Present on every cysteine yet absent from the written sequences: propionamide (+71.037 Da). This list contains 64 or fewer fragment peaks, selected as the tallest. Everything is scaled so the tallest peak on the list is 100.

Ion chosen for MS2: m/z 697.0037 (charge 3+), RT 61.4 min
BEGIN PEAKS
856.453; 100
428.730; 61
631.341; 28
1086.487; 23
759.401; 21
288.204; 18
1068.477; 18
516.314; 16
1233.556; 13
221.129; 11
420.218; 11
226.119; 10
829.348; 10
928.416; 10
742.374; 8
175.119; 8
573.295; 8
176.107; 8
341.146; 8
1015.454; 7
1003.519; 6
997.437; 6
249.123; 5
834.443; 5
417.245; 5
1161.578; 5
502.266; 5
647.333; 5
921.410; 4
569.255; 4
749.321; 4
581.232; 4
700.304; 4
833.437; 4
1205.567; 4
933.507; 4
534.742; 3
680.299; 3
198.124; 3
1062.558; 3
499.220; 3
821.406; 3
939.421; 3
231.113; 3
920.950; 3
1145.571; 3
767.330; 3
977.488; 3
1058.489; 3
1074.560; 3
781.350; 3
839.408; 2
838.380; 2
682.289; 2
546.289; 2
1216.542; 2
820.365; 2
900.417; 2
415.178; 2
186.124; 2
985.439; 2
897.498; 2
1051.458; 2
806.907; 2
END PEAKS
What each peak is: 175.119 (y1+) | 198.124 (PQ-CO internal) | 221.129 (a2+) | 226.119 (PQ internal) | 231.113 (b2-H2O+) | 249.123 (b2+) | 288.204 (y2+) | 341.146 (PQD internal) | 415.178 (b7++) | 417.245 (y3+) | 420.218 (y7-NH3++) | 428.730 (y7++) | 499.220 (b9-H2O++) | 502.266 (y8++) | 516.314 (y4+) | 534.742 (b10-H2O++) | 569.255 (PQDVE internal) | 631.341 (y5+) | 682.289 (b6-H2O+) | 700.304 (b6+) | 742.374 (y6-NH3+) | 759.401 (y6+) | 829.348 (b7+) | 856.453 (y7+) | 900.417 (a8+) | 920.950 (y16++) | 928.416 (b8+) | 997.437 (b9-H2O+) | 1003.519 (y8+) | 1015.454 (b9+) | 1058.489 (a10+) | 1068.477 (b10-H2O+) | 1074.560 (y9+) | 1086.487 (b10+) | 1205.567 (a11+) | 1233.556 (b11+)
Proposed peptides:
1. FTAENHEVSAFPQDVEIR - 99%
Elemental formula: C92H137N25O31
Intensity explained: 82%
Backbone bonds with an ion: 13 of 17
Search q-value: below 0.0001
Source protein: Xylulose kinase (XYLB, Q3SYZ6)
Protein positions: 392-409
Residues whose order the peaks leave open: F1-T2, A3-H6

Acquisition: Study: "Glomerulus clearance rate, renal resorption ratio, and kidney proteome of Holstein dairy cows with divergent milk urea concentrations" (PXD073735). Sample from Bos taurus. Recorded for this sample: strain: German Holstein; material: kidney cortex and medulla; medium: total mixed ration, 15% crude protein. Protease: trypsin. MS/MS acquired on Q Exactive HF.